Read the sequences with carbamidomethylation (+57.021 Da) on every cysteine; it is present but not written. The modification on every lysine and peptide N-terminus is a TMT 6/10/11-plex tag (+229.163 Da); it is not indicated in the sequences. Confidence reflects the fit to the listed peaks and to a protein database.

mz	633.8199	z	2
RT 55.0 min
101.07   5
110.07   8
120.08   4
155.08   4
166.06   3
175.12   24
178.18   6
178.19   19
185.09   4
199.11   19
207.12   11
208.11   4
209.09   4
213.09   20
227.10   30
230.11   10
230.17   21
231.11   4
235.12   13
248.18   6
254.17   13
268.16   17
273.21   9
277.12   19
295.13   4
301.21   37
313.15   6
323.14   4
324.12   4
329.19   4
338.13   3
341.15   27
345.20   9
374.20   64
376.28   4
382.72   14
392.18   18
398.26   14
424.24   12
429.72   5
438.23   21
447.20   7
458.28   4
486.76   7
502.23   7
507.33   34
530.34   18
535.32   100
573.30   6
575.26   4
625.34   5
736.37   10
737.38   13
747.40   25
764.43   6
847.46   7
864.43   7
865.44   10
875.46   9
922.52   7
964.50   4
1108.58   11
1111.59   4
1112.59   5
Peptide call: APHPDQPEF
ID confidence: near certain
Modified residues: only the fixed ones
Elemental formula: C55[13C]4H84N13[15N]O17
Calculated mass: 1265.6243 Da
Explained intensity: 67%
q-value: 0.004
From protein: Collagen alpha-1(XIV) chain (COL14A1, Q05707)
Location: 1771-1779
Annotation: imm Q (101.07); imm H (110.07); imm F (120.08); int PD-CO (185.09); int PE-CO (199.11); int PH-CO (207.12); int PE-H2O (209.09); int PD (213.09); int PE (227.10); cleaved tag (230.17); int PH (235.12); a1 (273.21); y2-H2O (277.12); y2 (295.13); b1 (301.21); int PDQ (341.15); b5²⁺ (374.20); y3 (392.18); b2 (398.26); b6-NH3²⁺ (429.72); b6²⁺ (438.23); int PHPD (447.20); b7²⁺ (486.76); y4-H2O (502.23); a3 (507.33); b3 (535.32); int PHPDQ (575.26); b5 (747.40); a6 (847.46); b6 (875.46)

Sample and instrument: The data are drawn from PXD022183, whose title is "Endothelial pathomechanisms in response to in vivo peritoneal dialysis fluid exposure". The sample is from Homo sapiens. The study examines how exposure to conventional glucose-based peritoneal dialysis fluid changes the proteome of peritoneal vascular endothelium. Omental arterioles were micro-dissected from biopsies of children on peritoneal dialysis and of age-matched controls with normal renal function, then compared by TMT multiplexed proteomics; a parallel in vitro endothelial cell model tested dialysis fluid with and without alanyl-glutamine. The enzyme used for digestion was trypsin. Setup: Q Exactive, HCD.